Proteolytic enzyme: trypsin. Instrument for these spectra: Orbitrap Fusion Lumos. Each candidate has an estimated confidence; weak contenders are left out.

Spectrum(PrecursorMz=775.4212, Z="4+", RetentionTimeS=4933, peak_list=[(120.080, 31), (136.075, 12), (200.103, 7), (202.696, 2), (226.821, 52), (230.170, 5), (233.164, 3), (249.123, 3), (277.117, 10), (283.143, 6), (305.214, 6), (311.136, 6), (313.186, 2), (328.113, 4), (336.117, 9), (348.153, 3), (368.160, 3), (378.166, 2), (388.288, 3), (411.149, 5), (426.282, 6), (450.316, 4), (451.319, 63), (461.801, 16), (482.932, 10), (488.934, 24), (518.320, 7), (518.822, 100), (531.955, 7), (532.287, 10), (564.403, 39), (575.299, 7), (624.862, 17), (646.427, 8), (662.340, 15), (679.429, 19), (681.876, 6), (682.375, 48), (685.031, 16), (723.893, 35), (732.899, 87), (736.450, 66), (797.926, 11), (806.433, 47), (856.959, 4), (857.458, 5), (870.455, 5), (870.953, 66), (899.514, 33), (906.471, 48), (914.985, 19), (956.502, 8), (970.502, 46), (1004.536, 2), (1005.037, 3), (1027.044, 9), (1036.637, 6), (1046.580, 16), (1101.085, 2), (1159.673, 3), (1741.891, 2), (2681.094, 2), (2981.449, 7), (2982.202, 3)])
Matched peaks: 451.319 [y1 +K[+304.2071]], 564.403 [y2 +L], 679.429 [y3 +D], 736.450 [y4 +G], 899.514 [y5 +Y], 1046.580 [y6 +F], 1159.673 [y7 +L], 426.282 [b2 2+ +[+304.2071]-NK[+304.2071]], 461.801 [b3 2+ +A], 1036.637 [b4 +N], 518.822 [b4 2+], 624.862 [b6 2+ +PD], 682.375 [b7 2+ +D], 732.899 [b8 2+ +T], 806.433 [b9 2+ +F], 870.953 [b10 2+ +E], 906.471 [b11 2+ +A], 970.502 [b12 2+ +Q], 1027.044 [b13 2+ +L], 723.893 [b8-H2O 2+], 797.926 [b9-NH3 2+], 200.103 [internal AQ], 249.123 [internal TF], 277.117 [internal FE], 283.143 [internal FY-CO], 311.136 [internal FY], 313.186 [internal AQL], 328.113 [internal PDD], 336.117 [internal YGD], 348.153 [internal FEA], 368.160 [internal FYG], 378.166 [internal TFE], 120.080 [F immonium], 136.075 [Y immonium], 305.214 [intact tag]
Proposed peptides:
* [+304.2071]-NK[+304.2071]ANPDDTFEAQLFYGDLK[+304.2071]	almost certain, 99%
PTMs: a TMTpro tag on the N-terminus, a TMTpro tag on K2 and a TMTpro tag on K19
Molecular formula: C122[13C]21H219N27[15N]6O42
Theoretical neutral mass: 3097.6542 Da
Error: +0.5 ppm
Matched intensity: 78%
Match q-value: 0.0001